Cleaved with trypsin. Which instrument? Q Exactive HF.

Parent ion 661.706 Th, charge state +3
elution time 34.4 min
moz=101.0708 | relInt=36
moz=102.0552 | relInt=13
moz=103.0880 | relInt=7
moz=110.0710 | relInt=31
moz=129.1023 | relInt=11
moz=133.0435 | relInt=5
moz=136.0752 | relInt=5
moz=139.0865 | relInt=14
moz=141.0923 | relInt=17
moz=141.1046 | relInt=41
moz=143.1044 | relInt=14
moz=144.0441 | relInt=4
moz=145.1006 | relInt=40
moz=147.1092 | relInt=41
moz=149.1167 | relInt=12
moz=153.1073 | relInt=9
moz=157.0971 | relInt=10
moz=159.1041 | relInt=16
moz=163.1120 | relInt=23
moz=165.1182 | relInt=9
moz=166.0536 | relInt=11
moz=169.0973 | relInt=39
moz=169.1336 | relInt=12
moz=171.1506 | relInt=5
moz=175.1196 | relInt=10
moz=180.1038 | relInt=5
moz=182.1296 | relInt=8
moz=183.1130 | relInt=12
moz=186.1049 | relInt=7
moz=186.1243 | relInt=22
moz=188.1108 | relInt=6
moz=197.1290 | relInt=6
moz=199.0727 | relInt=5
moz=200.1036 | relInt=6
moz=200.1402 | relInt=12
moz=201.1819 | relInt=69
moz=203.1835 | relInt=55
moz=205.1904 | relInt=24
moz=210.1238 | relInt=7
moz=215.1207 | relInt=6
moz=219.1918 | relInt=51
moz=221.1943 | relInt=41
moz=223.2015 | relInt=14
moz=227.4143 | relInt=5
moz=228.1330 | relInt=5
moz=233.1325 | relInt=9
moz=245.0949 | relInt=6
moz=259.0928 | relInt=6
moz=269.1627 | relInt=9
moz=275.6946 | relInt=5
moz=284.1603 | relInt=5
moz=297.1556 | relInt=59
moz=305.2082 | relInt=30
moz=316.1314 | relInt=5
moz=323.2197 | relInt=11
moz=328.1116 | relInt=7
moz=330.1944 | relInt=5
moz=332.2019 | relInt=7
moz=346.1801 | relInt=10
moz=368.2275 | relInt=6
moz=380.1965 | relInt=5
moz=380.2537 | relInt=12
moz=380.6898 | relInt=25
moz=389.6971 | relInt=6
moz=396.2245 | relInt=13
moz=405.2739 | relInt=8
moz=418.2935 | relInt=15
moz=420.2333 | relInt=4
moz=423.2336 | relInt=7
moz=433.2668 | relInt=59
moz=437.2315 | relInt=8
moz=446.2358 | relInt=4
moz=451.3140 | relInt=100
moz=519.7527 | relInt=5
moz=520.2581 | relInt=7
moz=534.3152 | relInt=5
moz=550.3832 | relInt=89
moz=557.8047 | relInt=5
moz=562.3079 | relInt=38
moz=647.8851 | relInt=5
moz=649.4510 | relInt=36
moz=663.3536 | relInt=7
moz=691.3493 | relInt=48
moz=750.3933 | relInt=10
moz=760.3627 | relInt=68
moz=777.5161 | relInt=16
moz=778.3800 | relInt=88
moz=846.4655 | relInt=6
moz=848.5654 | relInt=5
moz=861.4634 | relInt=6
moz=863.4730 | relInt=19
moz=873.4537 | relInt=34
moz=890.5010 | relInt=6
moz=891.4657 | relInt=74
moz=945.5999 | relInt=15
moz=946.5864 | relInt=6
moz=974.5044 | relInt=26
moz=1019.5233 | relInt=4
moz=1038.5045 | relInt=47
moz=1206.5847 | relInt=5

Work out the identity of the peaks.
Q immonium 101.0708, E immonium 102.0552, y2++ 275.6946, PAQ internal 297.1556, whole tag 305.2082, M(ox)PA internal 316.1314, a1 405.2739, b1 433.2668, y1 451.3140, a2 534.3152, y2 550.3832, b2 562.3079, y3 649.4510, a3 663.3536, b3 691.3493, b4-H2O 760.3627, y4 777.5161, b4 778.3800, a5 863.4730, b5-H2O 873.4537, b5 891.4657, y6 945.5999, b6-CH4SO 974.5044, b6 1038.5045, b8 1206.5847

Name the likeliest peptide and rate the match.
1) (itraq8)-QEESLM(ox)PAQVVK(itraq8): 0.99